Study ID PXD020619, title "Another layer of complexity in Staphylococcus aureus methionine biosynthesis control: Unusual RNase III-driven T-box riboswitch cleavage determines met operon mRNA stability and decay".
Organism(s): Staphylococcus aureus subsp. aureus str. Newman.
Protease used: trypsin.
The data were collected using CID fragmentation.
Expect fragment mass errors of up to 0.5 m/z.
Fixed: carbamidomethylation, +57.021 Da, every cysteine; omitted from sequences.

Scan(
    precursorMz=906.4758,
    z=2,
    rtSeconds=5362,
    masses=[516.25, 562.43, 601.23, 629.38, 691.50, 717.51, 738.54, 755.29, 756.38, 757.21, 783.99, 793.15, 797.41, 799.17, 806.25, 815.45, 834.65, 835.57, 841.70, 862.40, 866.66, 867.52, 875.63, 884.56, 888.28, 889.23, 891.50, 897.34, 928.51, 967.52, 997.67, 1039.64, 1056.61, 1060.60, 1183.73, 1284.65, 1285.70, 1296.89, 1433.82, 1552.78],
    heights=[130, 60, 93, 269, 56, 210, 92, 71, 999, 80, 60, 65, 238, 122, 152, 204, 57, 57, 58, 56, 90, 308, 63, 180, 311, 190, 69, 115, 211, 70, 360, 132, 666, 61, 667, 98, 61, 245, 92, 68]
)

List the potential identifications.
{"NTYHLWLQPGNDIIK": "99%"}

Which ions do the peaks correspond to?
b4 516.25
a5 601.23
b5 629.38
y12 2+ 717.51
y7-H2O 738.54
y7 756.38
y7 13C 757.21
b6-H2O 797.41
y13 2+ 799.17
b6 815.45
y8-NH3 867.52
y8 884.56
parent-H2O 2+ 897.34
b7 928.51
y9 997.67
b8-NH3 1039.64
b8 1056.61
y10 1183.73
y11 1296.89
y12 1433.82
b13 1552.78